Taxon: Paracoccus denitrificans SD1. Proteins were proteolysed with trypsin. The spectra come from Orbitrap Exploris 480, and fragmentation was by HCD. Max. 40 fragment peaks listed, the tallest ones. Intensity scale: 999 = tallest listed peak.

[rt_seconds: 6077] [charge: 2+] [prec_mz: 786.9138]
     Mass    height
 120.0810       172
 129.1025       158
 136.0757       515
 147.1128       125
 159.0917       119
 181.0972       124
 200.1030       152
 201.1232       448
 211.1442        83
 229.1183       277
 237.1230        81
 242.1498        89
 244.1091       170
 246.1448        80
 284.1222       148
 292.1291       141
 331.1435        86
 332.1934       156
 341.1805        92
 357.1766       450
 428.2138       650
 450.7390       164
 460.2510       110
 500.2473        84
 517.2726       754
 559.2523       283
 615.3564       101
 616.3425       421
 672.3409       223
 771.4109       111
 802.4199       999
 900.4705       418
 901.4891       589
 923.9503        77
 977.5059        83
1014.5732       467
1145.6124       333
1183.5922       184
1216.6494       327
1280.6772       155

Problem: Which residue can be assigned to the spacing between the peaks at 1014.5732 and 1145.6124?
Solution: The peaks are 131.0392 apart, matching methionine (M) with residue mass 131.0405.

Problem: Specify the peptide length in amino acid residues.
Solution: Length: 14 residues.

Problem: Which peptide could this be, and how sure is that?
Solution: DLQAMLVWVGQNAK (very strong)

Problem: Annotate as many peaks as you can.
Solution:
ion	m/z
y7+	802.42
y5+	517.27
b4+	428.21
y8+	901.49
y9+	1014.57
b3+	357.18
a2+	201.12
y6+	616.34
y10+	1145.61
y11+	1216.65
b5+	559.25
b2+	229.12
b6+	672.34
y1-H2O+	129.10
y3+	332.19
int QA	200.10
y1+	147.11
W immonium	159.09
b7+	771.41
y4+	460.25
int LQ	242.15
int QAM	331.14
y5-NH3+	500.25

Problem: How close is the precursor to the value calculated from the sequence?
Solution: Taking 786.9138 as the calculated m/z, the error equals 0.0 ppm.

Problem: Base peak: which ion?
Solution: Assignment for m/z 802.4199: y7+, i.e. the last 7 residues (WVGQNAK), charge 1+.